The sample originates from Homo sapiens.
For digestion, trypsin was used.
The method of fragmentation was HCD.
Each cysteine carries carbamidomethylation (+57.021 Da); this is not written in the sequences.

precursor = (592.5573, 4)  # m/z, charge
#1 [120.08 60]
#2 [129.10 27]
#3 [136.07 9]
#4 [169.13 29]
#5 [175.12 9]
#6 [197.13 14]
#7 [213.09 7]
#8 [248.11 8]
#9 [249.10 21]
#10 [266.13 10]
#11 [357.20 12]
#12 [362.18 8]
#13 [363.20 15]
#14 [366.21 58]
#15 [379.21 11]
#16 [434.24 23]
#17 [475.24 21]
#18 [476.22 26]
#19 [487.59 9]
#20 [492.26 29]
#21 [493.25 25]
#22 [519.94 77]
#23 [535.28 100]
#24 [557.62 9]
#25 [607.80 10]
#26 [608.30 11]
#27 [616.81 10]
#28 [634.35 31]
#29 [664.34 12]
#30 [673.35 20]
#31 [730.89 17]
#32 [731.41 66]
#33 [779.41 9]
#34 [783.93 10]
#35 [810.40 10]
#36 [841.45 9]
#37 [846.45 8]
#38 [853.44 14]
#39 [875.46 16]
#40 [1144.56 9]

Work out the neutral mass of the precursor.
Neutral mass = 4 × (m/z − 1.00728) = 2366.200 Da.

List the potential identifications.
QHLNPPGGKTSDIFGSPVTATSR
Confidence: confident, 99%

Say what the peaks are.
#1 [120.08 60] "imm(F)"
#2 [129.10 27] "none"
#3 [136.07 9] "none"
#4 [169.13 29] "int PV-CO"
#5 [175.12 9] "y(1)"
#6 [197.13 14] "int PV"
#7 [213.09 7] "none"
#8 [248.11 8] "b(2)-H2O"
#9 [249.10 21] "b(2)-NH3"
#10 [266.13 10] "b(2)"
#11 [357.20 12] "y(7)-H2O^2+"
#12 [362.18 8] "b(3)-NH3"
#13 [363.20 15] "y(3)"
#14 [366.21 58] "y(7)^2+"
#15 [379.21 11] "b(3)"
#16 [434.24 23] "y(4)"
#17 [475.24 21] "b(4)-H2O"
#18 [476.22 26] "b(4)-NH3"
#19 [487.59 9] "none"
#20 [492.26 29] "none"
#21 [493.25 25] "b(4)"
#22 [519.94 77] "none"
#23 [535.28 100] "y(5)"
#24 [557.62 9] "none"
#25 [607.80 10] "b(12)-H2O^2+"
#26 [608.30 11] "b(12)-NH3^2+"
#27 [616.81 10] "b(12)^2+"
#28 [634.35 31] "y(6)"
#29 [664.34 12] "b(13)-H2O^2+"
#30 [673.35 20] "b(13)^2+"
#31 [730.89 17] "none"
#32 [731.41 66] "y(7)"
#33 [779.41 9] "none"
#34 [783.93 10] "none"
#35 [810.40 10] "b(16)-NH3^2+"
#36 [841.45 9] "none"
#37 [846.45 8] "none"
#38 [853.44 14] "none"
#39 [875.46 16] "y(9)"
#40 [1144.56 9] "none"

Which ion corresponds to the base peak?
m/z 535.28 is labelled y(5), which refers to the last 5 residues (TATSR), charge 1+.

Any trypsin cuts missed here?
1: after K9.

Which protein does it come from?
Jupiter microtubule associated homolog 2 (JPT2, Q9H910), residues 82 to 104.